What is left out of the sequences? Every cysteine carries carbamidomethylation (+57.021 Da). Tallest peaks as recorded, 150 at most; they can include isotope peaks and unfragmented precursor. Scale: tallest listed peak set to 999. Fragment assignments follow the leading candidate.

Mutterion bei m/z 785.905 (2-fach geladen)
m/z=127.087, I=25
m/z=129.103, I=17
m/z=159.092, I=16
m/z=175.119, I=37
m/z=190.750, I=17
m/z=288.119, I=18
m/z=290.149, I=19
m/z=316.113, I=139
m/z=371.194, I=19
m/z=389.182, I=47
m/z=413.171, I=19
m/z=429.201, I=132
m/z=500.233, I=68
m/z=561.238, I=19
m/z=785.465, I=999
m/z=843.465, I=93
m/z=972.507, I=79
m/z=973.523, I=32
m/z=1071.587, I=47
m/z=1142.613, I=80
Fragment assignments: 175.12 -> y1, 290.15 -> y2, 843.47 -> y8, 972.51 -> y9, 1071.59 -> y10, 1142.61 -> y11, 316.11 -> b3, 429.20 -> b4, 500.23 -> b5, 288.12 -> a3, 371.19 -> int DALA
Proposed sequence: [Formyl]-TDALAVEGLQAAIDR, 0.85
Mods: formylation on the N-terminus; Elemental formula: C66H111N19O25; Calculated monoisotopic mass: 1569.7999 Da; Matched intensity: 38%; Bond coverage: 7 of 14; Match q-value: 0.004; Residues whose order the peaks leave open: T1-A3, G8-I13

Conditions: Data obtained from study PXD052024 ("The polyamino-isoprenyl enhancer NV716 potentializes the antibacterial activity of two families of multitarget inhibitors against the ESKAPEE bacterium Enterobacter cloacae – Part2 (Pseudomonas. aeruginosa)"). Origin (species): Pseudomonas aeruginosa BWHPSA046. Target proteins of the cyclophostin/cyclipostin analog inhibitor probe CyC32yne were captured from a total lysate of Pseudomonas aeruginosa PAO1 by click-chemistry activity-based protein profiling. Probe-treated lysate was compared with a DMSO control lysate by label-free proteomics. The sample: strain: PAO1; material: total cell lysate; extract: streptavidin enrichment of desthiobiotin-clicked proteins. Proteins were cut into peptides with trypsin. Spectra from Q Exactive Plus. The peak lists were processed by MaxQuant, which moves fragments of known charge to their 1+ m/z.